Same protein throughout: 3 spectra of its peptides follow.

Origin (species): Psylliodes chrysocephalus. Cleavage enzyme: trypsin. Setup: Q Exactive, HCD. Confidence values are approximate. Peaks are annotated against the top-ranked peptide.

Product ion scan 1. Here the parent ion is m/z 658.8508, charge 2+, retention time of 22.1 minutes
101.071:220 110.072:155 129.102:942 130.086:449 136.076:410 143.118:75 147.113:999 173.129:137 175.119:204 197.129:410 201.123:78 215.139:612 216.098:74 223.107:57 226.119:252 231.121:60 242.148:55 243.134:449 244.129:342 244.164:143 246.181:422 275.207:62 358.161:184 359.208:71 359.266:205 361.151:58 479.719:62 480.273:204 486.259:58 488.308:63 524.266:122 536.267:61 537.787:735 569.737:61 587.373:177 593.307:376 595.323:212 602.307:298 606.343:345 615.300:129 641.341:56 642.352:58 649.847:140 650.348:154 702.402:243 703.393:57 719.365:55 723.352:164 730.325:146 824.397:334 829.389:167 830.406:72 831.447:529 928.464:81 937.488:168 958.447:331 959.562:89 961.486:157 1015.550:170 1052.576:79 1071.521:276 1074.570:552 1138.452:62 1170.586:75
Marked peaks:
147.113,y1
246.181,y2
359.266,y3
488.308,y4
587.373,y5
702.402,y6
831.447,y7
480.273,y8(2+)
1074.570,y9
537.787,y9(2+)
602.307,y10(2+)
243.134,b2
358.161,b3
486.259,b4
615.300,b5
730.325,b6
829.389,b7
958.447,b8
479.719,b8(2+)
1071.521,b9
536.267,b9(2+)
1170.586,b10
129.102,y1-H2O
130.086,y1-NH3
593.307,y10-H2O(2+)
215.139,a2
649.847,precursor-H2O(2+)
244.129,int(DK)
650.348,precursor-H2O(2+) M+1
Rank 1: LEDKEDVELVK [99%]

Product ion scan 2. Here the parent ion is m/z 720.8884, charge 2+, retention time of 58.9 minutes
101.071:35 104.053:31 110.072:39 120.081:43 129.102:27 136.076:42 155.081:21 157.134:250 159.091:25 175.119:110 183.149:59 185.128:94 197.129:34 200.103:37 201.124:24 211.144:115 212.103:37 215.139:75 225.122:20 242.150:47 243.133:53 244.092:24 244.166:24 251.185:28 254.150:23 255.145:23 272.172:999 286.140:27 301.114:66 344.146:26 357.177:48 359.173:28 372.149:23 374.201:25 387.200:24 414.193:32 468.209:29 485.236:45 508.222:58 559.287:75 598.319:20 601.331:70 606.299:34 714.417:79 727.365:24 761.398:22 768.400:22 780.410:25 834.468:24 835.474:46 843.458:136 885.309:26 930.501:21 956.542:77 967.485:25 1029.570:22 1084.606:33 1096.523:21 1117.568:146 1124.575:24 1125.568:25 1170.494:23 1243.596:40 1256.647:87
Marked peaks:
175.119,y1
272.172,y2
387.200,y3
601.331,y5
714.417,y6
843.458,y7
956.542,y8
1084.606,y9
1256.647,y11
185.128,b2
242.150,b3
357.177,b4
485.236,b5
598.319,b6
727.365,b7
255.145,y2-NH3
468.209,b5-NH3
157.134,a2
197.129,int(LT-H2O)
215.139,int(LT)
225.122,int(LE-H2O)
243.133,int(LE)
244.092,int(DQ)
286.140,int(IGD)
301.114,int(GDQ)
101.071,Imm-Q
Rank 1: AIGDQLELTLDPR [99%]

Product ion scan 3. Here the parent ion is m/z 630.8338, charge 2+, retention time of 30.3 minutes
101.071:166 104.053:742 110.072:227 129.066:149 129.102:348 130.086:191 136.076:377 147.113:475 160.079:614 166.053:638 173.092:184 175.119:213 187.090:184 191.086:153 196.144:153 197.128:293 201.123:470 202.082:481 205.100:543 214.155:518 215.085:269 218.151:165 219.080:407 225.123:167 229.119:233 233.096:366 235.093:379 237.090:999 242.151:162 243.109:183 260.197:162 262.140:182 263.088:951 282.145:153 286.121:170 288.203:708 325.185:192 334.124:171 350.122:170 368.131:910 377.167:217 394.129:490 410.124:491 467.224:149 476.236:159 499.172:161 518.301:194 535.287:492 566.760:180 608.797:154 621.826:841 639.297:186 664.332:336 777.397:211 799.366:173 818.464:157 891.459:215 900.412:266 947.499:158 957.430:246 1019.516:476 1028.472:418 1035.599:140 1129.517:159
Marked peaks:
147.113,y1
218.151,y2
535.287,y5
664.332,y6
891.459,y8
1019.516,y10
242.151,b2
129.102,y1-H2O
130.086,y1-NH3
201.123,y2-NH3
225.123,b2-NH3
282.145,b3-NH3
467.224,b5-NH3
101.071,a1
214.155,a2
621.826,precursor-H2O(2+)
243.109,int(GAN)
136.076,Imm-Y
Rank 1: QLGANLEGPYAK [99%]

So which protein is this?
Glutamate synthase [NADH] (PSYICH_LOCUS5645, A0A9P0GCQ0).